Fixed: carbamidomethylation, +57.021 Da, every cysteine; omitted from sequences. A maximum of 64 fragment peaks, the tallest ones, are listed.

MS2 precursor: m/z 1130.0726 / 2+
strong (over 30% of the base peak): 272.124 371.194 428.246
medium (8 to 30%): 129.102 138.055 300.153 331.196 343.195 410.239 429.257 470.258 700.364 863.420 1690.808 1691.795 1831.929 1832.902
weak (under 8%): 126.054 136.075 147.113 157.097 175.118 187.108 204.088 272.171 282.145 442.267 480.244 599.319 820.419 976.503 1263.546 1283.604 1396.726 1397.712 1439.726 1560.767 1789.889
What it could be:
- GVDVVVGGHTNTFLYTGNPPSK, 99%
Modified residues: none
Elemental formula: C101H155N27O32
Theoretical neutral mass: 2258.1331 Da
Precursor error: -1.1 ppm
Intensity explained: 70%
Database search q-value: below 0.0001
Source protein: 5'-nucleotidase (Nt5e, P21588)
Location: 237-258
Protein's organism: Rattus norvegicus
Neutral mass: 2258.131 Da
Peaks accounted for: 129.10 is a2; 136.08 is imm(Y); 147.11 is y1; 157.10 is b2; 272.12 is b3; 282.15 is internal PPS; 331.20 is y3; 371.19 is b4; 410.24 is y4-18; 428.25 is y4; 442.27 is a5; 470.26 is b5; 599.32 is y6; 700.36 is y7; 820.42 is b9; 863.42 is y8; 976.50 is y9; 1396.73 is b14; 1439.73 is y13; 1690.81 is y16; 1789.89 is y17; 1831.93 is b18

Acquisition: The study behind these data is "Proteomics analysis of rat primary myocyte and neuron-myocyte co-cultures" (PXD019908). Biological source: Rattus norvegicus. The digestion used trypsin. Run on Q Exactive.